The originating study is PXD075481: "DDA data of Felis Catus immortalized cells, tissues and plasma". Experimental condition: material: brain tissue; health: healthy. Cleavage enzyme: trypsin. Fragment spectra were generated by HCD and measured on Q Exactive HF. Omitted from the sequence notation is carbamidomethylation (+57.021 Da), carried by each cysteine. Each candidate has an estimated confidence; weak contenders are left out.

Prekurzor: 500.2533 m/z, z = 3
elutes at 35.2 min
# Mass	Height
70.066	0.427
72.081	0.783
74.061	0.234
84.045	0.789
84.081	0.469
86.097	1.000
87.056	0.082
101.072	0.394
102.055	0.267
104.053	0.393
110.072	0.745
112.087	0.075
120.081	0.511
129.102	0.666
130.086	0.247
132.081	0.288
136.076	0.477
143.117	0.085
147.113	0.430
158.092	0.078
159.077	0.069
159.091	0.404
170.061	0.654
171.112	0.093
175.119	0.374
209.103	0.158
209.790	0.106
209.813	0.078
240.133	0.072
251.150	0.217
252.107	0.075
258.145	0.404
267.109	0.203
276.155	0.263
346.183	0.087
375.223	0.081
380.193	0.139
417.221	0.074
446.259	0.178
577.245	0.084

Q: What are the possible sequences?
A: HEITVTLQCAGNR
Certainty: confident
Runners-up: none in contention

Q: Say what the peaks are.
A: imm(L/I) = 86.097, imm(E-H2O) = 84.045, imm(V) = 72.081, imm(H) = 110.072, imm(Q) = 101.072, y1 = 175.119, imm(E) = 102.055, imm(T) = 74.061, b2 = 267.109, b3 = 380.193, y3 = 346.183, y5 = 577.245, imm(N) = 87.056, y1-NH3 = 158.092, imm(R-NH3) = 112.087, y4 = 417.221

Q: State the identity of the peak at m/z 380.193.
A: Ion b3 is the peak at m/z 380.193: the first 3 residues (HEI), charge 1+.